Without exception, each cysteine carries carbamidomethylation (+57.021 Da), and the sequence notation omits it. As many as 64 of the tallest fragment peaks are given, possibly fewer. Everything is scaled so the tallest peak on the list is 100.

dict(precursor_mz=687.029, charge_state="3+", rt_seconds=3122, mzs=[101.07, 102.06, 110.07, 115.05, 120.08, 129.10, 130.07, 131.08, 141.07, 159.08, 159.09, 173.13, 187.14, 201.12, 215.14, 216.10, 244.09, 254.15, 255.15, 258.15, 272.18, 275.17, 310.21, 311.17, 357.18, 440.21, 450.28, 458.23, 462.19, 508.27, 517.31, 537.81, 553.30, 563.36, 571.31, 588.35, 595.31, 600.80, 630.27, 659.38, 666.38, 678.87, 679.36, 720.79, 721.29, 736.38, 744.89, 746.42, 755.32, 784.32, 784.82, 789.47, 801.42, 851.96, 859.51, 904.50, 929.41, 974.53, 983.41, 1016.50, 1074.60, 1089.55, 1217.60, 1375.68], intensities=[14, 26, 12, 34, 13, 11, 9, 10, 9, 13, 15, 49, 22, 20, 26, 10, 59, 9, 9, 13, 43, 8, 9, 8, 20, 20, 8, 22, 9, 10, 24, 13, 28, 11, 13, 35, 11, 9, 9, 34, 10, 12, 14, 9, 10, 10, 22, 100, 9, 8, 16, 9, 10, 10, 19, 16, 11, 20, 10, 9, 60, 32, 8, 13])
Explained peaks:
m/z 1375.68: y13+
m/z 744.89: y14++ +L
m/z 851.96: y16++ +TL
m/z 115.05: b2+ +GG
m/z 244.09: b3+ +E
m/z 357.18: b4+ +L
m/z 458.23: b5+ +T
m/z 571.31: b6+ +L
m/z 600.80: y11-NH3++
m/z 679.36: y13-H2O++
m/z 736.38: y14-NH3++
m/z 440.21: b5-H2O+
m/z 553.30: b6-H2O+
m/z 666.38: b7-H2O+
m/z 216.10: a3+
m/z 101.07: immonium Q
m/z 102.06: immonium E
Peptide matches:
  GGELTLLGTQDDISAAKQ[Deamidated]KI, possible
  GGELTLLGTQ[Deamidated]DDISAAKQKI, unlikely
  GGELTLLGTQDDISAAKQKI picked at isotope +1, unlikely
Source protein: E3 ubiquitin-protein ligase DTX3L (DTX3L, Q8TDB6)
Taxon: Homo sapiens
Observed mass: 2058.065 Da

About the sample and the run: organism=Homo sapiens. The sample: extract: diGly (K-epsilon-GG) ubiquitin remnant enrichment; method: triplex SILAC (light/medium/heavy), basic reversed-phase fractionation, Q Exactive; silac mix: light DMSO, medium lenalidomide 1 uM, heavy lenalidomide 10 uM; fraction: 2. Tandem mass spectra were obtained by HCD.